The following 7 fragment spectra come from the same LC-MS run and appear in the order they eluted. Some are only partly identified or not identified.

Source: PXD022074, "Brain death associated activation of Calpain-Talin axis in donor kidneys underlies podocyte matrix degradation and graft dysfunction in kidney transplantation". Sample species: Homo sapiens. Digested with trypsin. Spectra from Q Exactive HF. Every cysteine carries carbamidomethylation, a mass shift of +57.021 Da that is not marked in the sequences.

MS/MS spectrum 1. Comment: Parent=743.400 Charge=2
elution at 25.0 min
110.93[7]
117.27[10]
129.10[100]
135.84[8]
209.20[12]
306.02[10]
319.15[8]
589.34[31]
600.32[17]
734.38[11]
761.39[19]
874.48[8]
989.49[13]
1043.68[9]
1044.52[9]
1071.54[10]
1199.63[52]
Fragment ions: y1-H2O (129.10); y11 (1199.63); y5 (589.34); y7 (761.39); y11++ (600.32); y9 (989.49); y8 (874.48)
Proposed peptide: GTKPIDLGN(deam)GQTRK - good
Share of listed intensity explained: 72%; Bonds covered: 5 of 13; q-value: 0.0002; Measured neutral mass: 1484.785 Da; Order not shown by the fragments: G1-K3, P4-I5, G8-N9, G10-K14

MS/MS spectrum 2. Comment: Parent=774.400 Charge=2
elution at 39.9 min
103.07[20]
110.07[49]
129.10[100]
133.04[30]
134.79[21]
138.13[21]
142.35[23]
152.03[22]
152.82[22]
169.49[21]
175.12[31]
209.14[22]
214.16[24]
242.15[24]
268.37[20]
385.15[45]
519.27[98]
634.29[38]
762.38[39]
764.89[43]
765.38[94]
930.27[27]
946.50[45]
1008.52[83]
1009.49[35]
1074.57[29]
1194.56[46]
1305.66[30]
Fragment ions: y4 (519.27); parent-NH3++ (765.38); b3-NH3 (385.15); y8 (946.50); parent-H2O++ (764.89); y6 (762.38); y5 (634.29); y1 (175.12); Imm-C(cam) (133.04); y9 (1074.57); a2 (214.16); b2 (242.15)
Proposed peptide: QLCAQALKDGWTR as its M+1 isotope - firm
Share of listed intensity explained: 49%; Bonds covered: 7 of 12; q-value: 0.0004; Measured neutral mass: 1546.785 Da (M+1 peak); Order not shown by the fragments: Q1-L2, C3-A4, A6-L7, G10-T12

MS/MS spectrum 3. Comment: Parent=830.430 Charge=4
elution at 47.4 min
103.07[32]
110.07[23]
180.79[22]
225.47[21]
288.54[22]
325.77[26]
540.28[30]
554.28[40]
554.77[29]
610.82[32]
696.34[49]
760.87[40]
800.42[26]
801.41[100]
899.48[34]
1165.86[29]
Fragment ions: b14++ (801.41); b12++ (696.34); y13++ (760.87); b9++ (554.28); b16++ (899.48); b10++ (610.82); Imm-H (110.07)
Proposed peptide: CRVIPSQEHLNGPLPVPFTN(deam)GEIQKENSR as its M+1 isotope - tentative; or CRVIPSQEHLNGPLPVPFTNGEIQKEN(deam)SR as its M+1 isotope - speculative; or CRVIPSQEHLNGPLPVPFTNGEIQKENSR as its M+2 isotope - speculative
A deamidated peptide is hard to tell from a heavier isotope of the unmodified one.
Measured neutral mass: 3317.691 Da (M+1 peak)

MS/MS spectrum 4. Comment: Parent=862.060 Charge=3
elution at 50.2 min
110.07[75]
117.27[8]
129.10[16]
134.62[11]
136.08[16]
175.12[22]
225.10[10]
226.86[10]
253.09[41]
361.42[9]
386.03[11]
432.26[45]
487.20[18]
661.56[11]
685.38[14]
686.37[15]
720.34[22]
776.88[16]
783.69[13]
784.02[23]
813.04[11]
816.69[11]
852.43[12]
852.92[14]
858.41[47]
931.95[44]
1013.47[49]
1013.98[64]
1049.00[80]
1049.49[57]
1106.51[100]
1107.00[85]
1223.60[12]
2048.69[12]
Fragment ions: y18++ (1106.51); y17++ (1049.00); Imm-H (110.07); y14++ (858.41); y4 (432.26); y15++ (931.95); int HD (253.09); y19+++ isotope (784.02); y1 (175.12); y12++ (720.34); b4 (487.20); Imm-Y (136.08); y13++ (776.88); y6-H2O (685.38); y19+++ (783.69); int SH (225.10)
Proposed peptide: FSHDAYFYLGYQEQMRDSVAR as its M+1 isotope - good
Share of listed intensity explained: 58%; Bonds covered: 9 of 20; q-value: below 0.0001; Measured neutral mass: 2583.158 Da (M+1 peak); Order not shown by the fragments: F1-S2, A5-Y6, G10-D17, S18-A20

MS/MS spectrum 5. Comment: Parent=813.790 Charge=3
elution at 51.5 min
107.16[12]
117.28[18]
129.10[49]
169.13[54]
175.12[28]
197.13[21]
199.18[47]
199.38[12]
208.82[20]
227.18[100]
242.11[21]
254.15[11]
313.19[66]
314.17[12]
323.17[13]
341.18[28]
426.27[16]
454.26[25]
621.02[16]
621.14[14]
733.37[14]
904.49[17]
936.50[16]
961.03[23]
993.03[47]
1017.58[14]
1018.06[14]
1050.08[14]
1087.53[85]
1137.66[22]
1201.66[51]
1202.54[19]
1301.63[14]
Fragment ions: a4 (313.19); y10 (1201.66); y17++ (993.03); b4 (341.18); y1 (175.12); b5 (454.26); y17-CH4SO++ (961.03); y10-CH4SO (1137.66); b3 (242.11); y16-CH4SO++ (904.49); y16++ (936.50); a5 (426.27); b4-H2O (323.17); int GPV (254.15)
Proposed peptide: SGPVILADEIKNPAM(ox)EKLELVR as its M+1 isotope - fair; or SGPVILADEIKNP(ox)AMEKLELVR as its M+1 isotope - speculative
Too few site-determining ions to place the modification firmly.
Measured neutral mass: 2438.348 Da (M+1 peak)

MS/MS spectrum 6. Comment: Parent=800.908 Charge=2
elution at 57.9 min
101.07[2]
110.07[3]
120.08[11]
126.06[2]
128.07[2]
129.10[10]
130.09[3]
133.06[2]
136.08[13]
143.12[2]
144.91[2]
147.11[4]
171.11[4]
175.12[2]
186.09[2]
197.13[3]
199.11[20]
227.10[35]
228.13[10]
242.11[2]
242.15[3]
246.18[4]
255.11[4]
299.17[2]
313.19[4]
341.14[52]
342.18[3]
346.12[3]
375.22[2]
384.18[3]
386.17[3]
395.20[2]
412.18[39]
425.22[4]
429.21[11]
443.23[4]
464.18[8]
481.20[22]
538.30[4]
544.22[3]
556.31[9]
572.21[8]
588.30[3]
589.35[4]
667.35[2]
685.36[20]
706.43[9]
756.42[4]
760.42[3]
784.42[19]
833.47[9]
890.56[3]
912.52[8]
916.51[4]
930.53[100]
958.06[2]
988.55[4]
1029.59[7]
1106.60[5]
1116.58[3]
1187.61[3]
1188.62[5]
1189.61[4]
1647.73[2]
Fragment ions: y8 (930.53); b3 (341.14); b4 (412.18); b2 (227.10); a2 (199.11); int PPFTIE (685.36); Imm-F (120.08); y1-H2O (129.10); y7 (833.47); int PPFTI (556.31); b5 (572.21); y8-H2O (912.52); y9 (1029.59); y10 (1189.61); y1 (147.11); y5 (589.35); y2 (246.18); int PPFT (443.23); a5 (544.22); y1-NH3 (130.09); int PFTIE (588.30); int VP (197.13); int NAC (346.12); a4 (384.18); int PPF (342.18); int NA (186.09); y3 (375.22)
Proposed peptide: (+26)-AENACVPPFTIEVK - good
Share of listed intensity explained: 67%; Bonds covered: 10 of 13; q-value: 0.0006; Measured neutral mass: 1599.801 Da; Order not shown by the fragments: A1-E2, P8-F9, T10-I11

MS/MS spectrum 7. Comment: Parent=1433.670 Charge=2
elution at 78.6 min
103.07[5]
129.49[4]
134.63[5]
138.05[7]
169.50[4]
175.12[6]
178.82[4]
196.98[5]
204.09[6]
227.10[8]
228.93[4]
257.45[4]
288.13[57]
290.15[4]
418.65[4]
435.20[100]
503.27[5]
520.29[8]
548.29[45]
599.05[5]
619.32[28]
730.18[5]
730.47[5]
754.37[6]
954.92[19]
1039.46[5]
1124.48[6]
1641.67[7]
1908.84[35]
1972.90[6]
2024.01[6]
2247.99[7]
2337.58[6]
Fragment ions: b3 (435.20); b2 (288.13); b4 (548.29); y18 (1908.84); b5 (619.32); y18++ (954.92); a4 (520.29); int PE (227.10); y21 (2247.99); y15 (1641.67); y1 (175.12); y2 (290.15)
Proposed peptide: (+26)-FNFLAPELPAVSEFSTSETMGHSADR - tentative
Measured neutral mass: 2865.325 Da